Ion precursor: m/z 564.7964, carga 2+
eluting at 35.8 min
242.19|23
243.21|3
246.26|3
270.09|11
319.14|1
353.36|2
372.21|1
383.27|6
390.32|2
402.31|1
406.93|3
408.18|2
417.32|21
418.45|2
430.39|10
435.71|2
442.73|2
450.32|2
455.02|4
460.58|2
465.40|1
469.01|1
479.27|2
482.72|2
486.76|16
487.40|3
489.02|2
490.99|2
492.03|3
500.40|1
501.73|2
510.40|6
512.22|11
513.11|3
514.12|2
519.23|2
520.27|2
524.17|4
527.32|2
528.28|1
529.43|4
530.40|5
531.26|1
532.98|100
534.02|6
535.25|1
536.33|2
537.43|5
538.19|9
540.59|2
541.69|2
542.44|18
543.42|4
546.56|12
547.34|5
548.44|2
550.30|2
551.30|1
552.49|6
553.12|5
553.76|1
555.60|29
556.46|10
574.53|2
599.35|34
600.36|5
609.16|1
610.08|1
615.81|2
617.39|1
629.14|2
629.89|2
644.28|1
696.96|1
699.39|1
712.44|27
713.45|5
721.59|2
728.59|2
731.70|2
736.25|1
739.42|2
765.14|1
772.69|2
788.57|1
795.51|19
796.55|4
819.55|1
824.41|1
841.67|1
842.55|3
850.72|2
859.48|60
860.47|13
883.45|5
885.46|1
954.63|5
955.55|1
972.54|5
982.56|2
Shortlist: {"[Carbamidomethyl]-VLM[Oxidation]LSEHAR": "80%"}
Precursor neutral mass: 1127.578 Da
Marked peaks: 859.48: y7, 599.35: y5, 555.60: parent-H2O++, 712.44: y6, 242.19: a2, 417.32: b3, 486.76: y8++, 860.47: y7 isotope, 512.22: y4, 270.09: b2, 430.39: y7++, 383.27: y3, 713.45: y6 isotope, 600.36: y5 isotope, 972.54: y8, 883.45: b7, 530.40: b4, 513.11: y4 isotope, 246.26: y2, 418.45: b3 isotope, 531.26: b4 isotope

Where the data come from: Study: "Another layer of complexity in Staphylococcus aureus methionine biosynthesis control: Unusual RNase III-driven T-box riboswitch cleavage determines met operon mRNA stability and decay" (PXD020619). Sample from Staphylococcus aureus subsp. aureus str. Newman. Recorded for this sample: strain: Newman; material: cells; medium: chemically defined medium without methionine; treatment: methionine addition after methionine deprivation; dose: 10 mM methionine; time: 60 min after methionine addition; method: Orbitrap Elite, label-free. Proteins were proteolysed with trypsin. Tandem mass spectra were obtained by CID. Expect fragment mass errors of up to 0.5 m/z.